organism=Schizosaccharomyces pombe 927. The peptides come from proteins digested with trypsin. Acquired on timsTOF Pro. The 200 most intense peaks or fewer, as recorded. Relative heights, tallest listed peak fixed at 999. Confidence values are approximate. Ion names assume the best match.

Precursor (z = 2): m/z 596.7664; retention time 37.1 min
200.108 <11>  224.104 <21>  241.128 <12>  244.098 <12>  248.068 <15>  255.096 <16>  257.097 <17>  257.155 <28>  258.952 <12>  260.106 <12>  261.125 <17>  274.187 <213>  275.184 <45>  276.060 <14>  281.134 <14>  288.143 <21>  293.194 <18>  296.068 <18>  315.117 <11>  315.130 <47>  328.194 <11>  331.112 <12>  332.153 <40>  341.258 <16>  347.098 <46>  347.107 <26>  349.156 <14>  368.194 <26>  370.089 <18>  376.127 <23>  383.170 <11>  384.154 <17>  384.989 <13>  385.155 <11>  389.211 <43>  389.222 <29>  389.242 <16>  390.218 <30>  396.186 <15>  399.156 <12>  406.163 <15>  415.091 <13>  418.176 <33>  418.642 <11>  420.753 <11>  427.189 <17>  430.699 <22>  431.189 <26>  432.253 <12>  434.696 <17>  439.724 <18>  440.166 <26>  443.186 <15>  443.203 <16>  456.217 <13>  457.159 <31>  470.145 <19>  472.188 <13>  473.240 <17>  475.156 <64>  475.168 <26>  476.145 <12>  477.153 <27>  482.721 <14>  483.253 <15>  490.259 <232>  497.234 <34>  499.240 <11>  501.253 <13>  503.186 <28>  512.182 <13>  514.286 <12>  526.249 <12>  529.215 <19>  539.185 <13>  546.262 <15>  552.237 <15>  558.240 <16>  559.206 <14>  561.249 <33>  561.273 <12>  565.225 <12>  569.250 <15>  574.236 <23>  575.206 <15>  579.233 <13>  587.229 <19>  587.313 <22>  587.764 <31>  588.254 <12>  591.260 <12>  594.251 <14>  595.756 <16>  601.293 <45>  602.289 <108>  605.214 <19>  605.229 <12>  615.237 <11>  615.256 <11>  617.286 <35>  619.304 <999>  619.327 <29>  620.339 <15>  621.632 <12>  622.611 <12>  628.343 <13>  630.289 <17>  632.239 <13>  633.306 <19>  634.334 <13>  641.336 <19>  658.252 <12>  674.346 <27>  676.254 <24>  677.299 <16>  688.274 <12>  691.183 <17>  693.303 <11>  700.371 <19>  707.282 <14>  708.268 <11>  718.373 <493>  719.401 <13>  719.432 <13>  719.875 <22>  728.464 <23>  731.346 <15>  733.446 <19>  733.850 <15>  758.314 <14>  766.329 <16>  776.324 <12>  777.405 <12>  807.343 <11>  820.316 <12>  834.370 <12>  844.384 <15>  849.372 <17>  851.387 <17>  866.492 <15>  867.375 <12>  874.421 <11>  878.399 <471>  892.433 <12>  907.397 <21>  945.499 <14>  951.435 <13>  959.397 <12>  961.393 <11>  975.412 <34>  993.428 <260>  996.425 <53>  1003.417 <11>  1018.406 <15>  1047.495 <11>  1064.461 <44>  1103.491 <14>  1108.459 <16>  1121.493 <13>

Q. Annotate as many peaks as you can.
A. 257.155 is y2-NH3, 260.106 is int(C[+57.0215]V), 274.187 is y2, 315.130 is b4, 347.098 is int(ADC[+57.0215]), 389.211 is y3, 430.699 is y7-H2O 2+, 431.189 is y7-NH3 2+, 473.240 is y4-NH3, 475.156 is b5, 490.259 is y4, 552.237 is y10-H2O 2+, 561.249 is y10 2+, 574.236 is b6, 587.764 is p-H2O 2+, 588.254 is p-NH3 2+, 601.293 is y5-H2O, 602.289 is y5-NH3, 619.304 is y5, 700.371 is y6-H2O, 718.373 is y6, 878.399 is y7, 975.412 is y8-H2O, 993.428 is y8, 1018.406 is b10, 1064.461 is y9, 1103.491 is y10-H2O, 1121.493 is y10

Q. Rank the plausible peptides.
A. AGADC[+57.0215]VETDVR, 0.99

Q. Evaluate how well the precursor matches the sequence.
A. The calculated m/z is 596.7668, so the error is -0.6 ppm.

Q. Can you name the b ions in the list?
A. b4, b5, b6 and b10.

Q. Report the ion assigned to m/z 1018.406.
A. Peak m/z 1018.406 -> b10: the first 10 residues (AGADCVETDV), charge 1+.

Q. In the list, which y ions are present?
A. y2, y3, y4, y5, y6, y7, y8, y9 and y10.